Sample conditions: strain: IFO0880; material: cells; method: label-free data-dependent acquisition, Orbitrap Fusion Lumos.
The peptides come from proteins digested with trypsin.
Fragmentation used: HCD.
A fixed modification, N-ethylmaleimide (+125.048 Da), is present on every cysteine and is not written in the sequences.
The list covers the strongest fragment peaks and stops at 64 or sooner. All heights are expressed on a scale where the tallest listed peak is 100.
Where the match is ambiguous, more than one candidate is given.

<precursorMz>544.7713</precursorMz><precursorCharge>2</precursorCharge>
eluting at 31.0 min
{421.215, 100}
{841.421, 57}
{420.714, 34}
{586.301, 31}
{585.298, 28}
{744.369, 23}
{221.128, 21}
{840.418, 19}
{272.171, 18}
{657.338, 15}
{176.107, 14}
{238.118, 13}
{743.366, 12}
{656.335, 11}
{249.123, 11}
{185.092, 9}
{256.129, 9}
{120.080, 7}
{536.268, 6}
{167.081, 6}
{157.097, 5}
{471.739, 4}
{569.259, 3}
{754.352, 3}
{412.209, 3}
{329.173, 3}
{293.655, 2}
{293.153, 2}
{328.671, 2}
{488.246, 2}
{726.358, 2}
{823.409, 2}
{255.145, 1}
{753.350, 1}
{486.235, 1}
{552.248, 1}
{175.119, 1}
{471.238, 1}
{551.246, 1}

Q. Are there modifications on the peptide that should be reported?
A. No modifications to list.

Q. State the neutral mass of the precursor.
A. 1087.528 Da, i.e. (m/z − 1.00728) × 2.

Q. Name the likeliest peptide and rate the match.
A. FTPSAPSEPR (confidence 0.99)

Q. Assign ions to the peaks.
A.
- 120.08: immonium F
- 175.12: y1
- 221.13: a2
- 238.12: internal-PSA-H2O
- 249.12: b2
- 255.15: y2-NH3
- 256.13: internal-PSA
- 272.17: y2
- 293.15: y5(2+)
- 328.67: y6(2+)
- 420.71: y8(2+)
- 471.24: y9(2+)
- 486.24: b5-H2O
- 488.25: y4
- 569.26: internal-PSAPSE
- 585.30: y5
- 656.34: y6
- 743.37: y7
- 840.42: y8

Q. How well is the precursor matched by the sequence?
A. Against the calculated m/z of 544.7722, the error is -1.6 ppm.

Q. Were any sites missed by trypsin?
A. No missed sites.

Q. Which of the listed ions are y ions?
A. y1, y2, y4, y5, y6, y7, y8 and y9.